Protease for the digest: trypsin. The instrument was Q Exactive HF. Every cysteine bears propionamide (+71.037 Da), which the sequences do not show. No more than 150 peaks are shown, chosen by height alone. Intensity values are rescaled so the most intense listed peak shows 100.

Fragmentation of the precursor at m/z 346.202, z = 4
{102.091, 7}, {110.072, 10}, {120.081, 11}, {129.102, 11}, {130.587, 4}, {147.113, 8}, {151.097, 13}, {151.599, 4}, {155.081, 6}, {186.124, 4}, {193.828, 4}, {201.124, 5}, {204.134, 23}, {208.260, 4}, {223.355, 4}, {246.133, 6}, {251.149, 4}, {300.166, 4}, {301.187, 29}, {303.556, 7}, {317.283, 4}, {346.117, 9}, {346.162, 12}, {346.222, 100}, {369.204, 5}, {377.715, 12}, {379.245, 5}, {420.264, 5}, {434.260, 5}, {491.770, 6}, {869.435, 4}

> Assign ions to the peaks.
147.11 is y1 | 204.13 is y2 | 301.19 is y3 | 151.10 is y3^2 | 379.25 is b3 | 377.72 is b6^2 | 434.26 is b7^2 | 491.77 is b8^2 | 129.10 is y1-18 | 186.12 is y2-18 | 369.20 is b6-17^2 | 155.08 is internal PG | 251.15 is internal LH | 110.07 is immonium H | 120.08 is immonium F | 151.60 is y3^2+i

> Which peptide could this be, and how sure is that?
KLHLFDIDVPGK, probability 99%

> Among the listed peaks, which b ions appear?
b3, b6, b7 and b8.

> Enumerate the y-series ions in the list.
y1, y2 and y3.

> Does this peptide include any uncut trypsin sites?
Missed after K1; count 1.